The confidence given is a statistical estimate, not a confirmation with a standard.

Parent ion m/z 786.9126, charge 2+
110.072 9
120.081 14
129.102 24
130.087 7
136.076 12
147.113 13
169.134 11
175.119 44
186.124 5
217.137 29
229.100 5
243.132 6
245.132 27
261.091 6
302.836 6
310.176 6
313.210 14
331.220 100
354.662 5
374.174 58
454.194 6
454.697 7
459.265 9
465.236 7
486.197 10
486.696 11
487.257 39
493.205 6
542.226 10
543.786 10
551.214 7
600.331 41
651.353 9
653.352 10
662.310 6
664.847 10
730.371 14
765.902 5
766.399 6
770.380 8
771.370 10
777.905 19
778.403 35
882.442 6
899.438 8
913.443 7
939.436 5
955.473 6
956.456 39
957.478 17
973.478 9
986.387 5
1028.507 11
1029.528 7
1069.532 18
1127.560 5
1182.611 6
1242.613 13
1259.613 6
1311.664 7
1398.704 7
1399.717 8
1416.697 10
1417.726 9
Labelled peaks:
175.12 y1 +R
331.22 y2 +R
973.48 y8
543.79 y9 2+ +L
664.85 y11 2+ +EL
730.37 y12 2+ +M
245.13 b2 +IM
374.17 b3 +E
487.26 b4 +L
1028.51 b9
1242.61 b11 +VD
1398.70 b12 +R
313.21 y2-H2O
771.37 y6-NH3
899.44 y7-NH3
955.47 y8-H2O
956.46 y8-NH3
1069.53 y9-NH3
1182.61 y10-NH3
1311.66 y11-NH3
882.44 b8-NH3
217.14 a2
459.27 a4
777.91 prec-H2O 2+
778.40 prec-NH3 2+
243.13 int(EL)
261.09 int(ME)
1399.72 b12 isotope
Top candidate: IMELLGQNEVDRR (confidence 0.99)
Modifications: none | Elemental formula: C65H113N21O22S | Mass error: +1.1 ppm | Matched intensity: 63% | Bonds covered: 8 of 12 | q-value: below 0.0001 | From protein: Uridine-cytidine kinase 1 (Uck1, P52623) | Species: Mus musculus | Precursor neutral mass: 1571.811 Da | Order not shown by the fragments: G6-E9, V10-D11

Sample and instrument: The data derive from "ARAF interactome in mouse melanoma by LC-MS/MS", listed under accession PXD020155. Taxonomy: Mus musculus. Sample details: strain: NRAS-mutated mouse melanoma cells; material: cultured melanoma cells; medium: HAM F-12 with 10% fetal bovine serum; extract: anti-ARAF immunoprecipitation, on-bead tryptic digest. Peptides were generated by digestion with trypsin. MS instrument: Q Exactive HF-X | fragmentation: HCD.